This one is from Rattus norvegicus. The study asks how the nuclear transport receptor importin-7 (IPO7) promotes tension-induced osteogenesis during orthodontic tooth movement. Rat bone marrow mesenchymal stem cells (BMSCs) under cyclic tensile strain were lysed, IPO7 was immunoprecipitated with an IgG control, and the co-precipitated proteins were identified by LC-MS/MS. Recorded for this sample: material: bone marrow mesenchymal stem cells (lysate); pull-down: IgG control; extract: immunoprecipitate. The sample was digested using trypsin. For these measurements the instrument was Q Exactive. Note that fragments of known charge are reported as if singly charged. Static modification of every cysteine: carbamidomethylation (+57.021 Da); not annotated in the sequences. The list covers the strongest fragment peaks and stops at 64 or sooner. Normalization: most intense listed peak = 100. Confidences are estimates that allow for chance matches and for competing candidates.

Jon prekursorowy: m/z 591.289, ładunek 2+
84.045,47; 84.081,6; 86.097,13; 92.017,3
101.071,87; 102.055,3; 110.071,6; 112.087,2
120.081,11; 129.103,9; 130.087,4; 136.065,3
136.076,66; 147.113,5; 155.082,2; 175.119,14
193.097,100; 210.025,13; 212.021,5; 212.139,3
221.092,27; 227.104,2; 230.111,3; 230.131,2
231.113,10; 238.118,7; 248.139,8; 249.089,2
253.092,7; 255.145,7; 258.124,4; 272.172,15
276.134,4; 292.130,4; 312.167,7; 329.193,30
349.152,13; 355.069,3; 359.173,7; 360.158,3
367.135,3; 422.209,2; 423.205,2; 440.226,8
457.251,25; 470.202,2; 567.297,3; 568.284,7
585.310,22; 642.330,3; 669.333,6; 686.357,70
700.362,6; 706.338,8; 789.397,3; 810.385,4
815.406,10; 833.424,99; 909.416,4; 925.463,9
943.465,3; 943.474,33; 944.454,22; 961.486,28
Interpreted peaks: y1 (175.119), y2 (272.172), y3 (329.193), y4 (457.251), y5 (585.310), y6 (686.357), y7 (833.424), y8 (961.486), b2 (221.092), b3 (349.152), y2-NH3 (255.145), y3-NH3 (312.167), y4-NH3 (440.226), y5-NH3 (568.284), y6-NH3 (669.333), y8-H2O (943.474), y8-NH3 (944.454), a2 (193.097), internal GP (155.082), internal QF-CO (248.139), internal QF (276.134), internal YQ (292.130), imm. Q-NH3 (84.045), imm. Q (101.071), imm. R-NH3 (112.087), imm. F (120.081), imm. Y (136.076)
Best match: GYQFTQQGPR
Chance of being right: 0.99
Mods: none | Chemical formula: C52H76N16O16 | Calculated mass: 1180.5625 Da | Share of listed intensity explained: 80% | Cleavages seen: 8 of 9 | Protein match: Tropomodulin 3 (Tmod3, F7F0R0) | Location: 319-328 | Protein's organism: Rattus norvegicus | Neutral mass: 1180.563 Da